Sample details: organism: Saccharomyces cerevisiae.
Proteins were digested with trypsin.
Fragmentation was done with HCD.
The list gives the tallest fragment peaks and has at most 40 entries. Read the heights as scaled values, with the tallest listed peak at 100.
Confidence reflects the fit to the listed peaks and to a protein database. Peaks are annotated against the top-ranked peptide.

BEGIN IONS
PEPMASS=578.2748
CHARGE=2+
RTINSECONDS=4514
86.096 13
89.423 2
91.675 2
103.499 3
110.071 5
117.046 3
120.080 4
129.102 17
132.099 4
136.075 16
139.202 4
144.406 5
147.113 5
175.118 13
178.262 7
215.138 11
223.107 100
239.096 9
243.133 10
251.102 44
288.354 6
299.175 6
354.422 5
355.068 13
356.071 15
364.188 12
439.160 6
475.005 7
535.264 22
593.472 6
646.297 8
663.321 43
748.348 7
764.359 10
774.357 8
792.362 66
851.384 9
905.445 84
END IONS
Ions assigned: y1 at 175.12, y4 at 535.26, y5 at 663.32, y6 at 792.36, y7 at 905.45, b2 at 251.10, b3 at 364.19, y5-NH3 at 646.30, y6-H2O at 774.36, a2 at 223.11, internal-LE-CO at 215.14, internal-LE at 243.13, imm. L/I at 86.10, imm. Y at 136.08
Sequences that fit:
1) SYLEQSWSR - 99%
Modified residues: none
Chemical formula: C51H74N14O17
Calculated monoisotopic mass: 1154.5356 Da
Mass error: -0.5 ppm
Neutral mass: 1154.535 Da
Order not shown by the fragments: S1-Y2, S6-S8